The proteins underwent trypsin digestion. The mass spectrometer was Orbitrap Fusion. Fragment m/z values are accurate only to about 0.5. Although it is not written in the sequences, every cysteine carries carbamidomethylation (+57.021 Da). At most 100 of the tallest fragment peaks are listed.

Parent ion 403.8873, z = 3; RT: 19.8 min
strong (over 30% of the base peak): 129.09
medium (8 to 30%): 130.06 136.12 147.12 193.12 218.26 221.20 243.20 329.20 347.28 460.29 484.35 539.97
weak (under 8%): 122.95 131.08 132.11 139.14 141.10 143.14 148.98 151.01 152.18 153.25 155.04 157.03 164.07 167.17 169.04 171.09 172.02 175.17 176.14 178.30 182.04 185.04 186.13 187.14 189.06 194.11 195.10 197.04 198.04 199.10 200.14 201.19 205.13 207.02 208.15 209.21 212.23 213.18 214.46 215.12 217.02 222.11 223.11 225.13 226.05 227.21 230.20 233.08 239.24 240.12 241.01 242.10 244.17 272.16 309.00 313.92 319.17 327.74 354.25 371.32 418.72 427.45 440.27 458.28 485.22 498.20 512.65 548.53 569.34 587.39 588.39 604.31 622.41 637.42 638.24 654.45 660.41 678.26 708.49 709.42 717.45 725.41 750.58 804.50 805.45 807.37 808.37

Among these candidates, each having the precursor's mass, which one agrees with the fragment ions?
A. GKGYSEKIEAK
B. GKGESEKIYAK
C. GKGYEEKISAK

Candidate A, GKGYSEKIEAK.

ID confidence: 0.99
Ions assigned:
- 129.09: y1-H2O
- 136.12: immonium Y
- 147.12: y1
- 186.13: b2
- 218.26: y2
- 243.20: b3
- 329.20: y3-H2O
- 347.28: y3
- 460.29: y4
- 484.35: y8++
- 588.39: y5
- 622.41: b6
- 804.50: y7
- 805.45: y7 isotope